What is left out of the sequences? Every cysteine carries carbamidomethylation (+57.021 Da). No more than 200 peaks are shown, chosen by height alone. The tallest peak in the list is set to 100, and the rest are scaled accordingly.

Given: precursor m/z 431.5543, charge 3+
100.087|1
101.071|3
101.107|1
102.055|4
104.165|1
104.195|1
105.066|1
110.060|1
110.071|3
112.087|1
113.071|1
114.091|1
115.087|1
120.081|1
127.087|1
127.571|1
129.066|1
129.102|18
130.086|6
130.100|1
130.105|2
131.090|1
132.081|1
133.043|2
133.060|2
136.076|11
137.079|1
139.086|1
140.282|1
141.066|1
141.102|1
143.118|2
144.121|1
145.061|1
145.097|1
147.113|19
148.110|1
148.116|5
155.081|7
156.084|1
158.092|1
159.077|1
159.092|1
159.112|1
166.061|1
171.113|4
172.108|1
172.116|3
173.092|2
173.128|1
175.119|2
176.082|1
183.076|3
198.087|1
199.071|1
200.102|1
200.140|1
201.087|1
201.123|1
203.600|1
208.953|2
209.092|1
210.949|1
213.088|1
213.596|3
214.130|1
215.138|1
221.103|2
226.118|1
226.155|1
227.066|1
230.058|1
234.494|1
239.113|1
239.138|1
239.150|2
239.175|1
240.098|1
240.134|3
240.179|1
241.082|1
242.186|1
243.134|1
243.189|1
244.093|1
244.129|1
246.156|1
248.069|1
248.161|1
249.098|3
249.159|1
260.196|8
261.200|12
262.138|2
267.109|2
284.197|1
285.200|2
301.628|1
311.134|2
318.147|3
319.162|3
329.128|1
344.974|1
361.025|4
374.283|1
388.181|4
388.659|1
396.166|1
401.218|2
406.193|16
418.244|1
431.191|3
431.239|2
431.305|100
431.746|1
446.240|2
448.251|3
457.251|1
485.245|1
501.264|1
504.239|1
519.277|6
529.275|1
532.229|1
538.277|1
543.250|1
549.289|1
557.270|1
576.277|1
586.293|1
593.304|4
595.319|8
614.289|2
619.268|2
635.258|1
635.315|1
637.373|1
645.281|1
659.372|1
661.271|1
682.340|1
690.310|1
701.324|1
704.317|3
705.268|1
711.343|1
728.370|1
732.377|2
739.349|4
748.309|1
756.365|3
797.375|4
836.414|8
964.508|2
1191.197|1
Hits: {"EAQKPGYLSGDK": 0.99}
Molecular formula: C56H89N15O20; Monoisotopic mass: 1291.6408 Da; Matched intensity: 33%; Bonds covered: 9 of 11; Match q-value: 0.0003; Precursor neutral mass: 1291.641 Da
Fragment assignments:
ion	m/z
y1+	147.113
y2+	262.138
y3+	319.162
y4+	406.193
y4++	203.600
y5+	519.277
y6+	682.340
y8+	836.414
y9+	964.508
b2+	201.087
y1-H2O+	129.102
y1-NH3+	130.086
y2-H2O+	244.129
y4-H2O+	388.181
y5-H2O+	501.264
y10-NH3++	538.277
b2-H2O+	183.076
b3-H2O+	311.134
b6-H2O+	593.304
b7-H2O+	756.365
a1+	102.055
a2+	173.092
int PGY	318.147
int KPGY	446.240
immonium Q	101.071
immonium K	101.107
immonium Y	136.076
y1-H2O+ 13C	130.105
y1-NH3+ 13C	131.090
immonium Y 13C	137.079
y1+ 13C	148.116

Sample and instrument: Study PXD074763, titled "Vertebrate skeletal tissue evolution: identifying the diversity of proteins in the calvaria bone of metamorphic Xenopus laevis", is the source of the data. Taxonomy: Xenopus laevis. Experimental condition: material: calvaria bone (frontoparietal); time: stage NF60 (metamorphic tadpole). The enzyme used for digestion was trypsin. The instrument in this experiment was Q Exactive HF-X. The peak lists were processed by MaxQuant, which moves fragments of known charge to their 1+ m/z.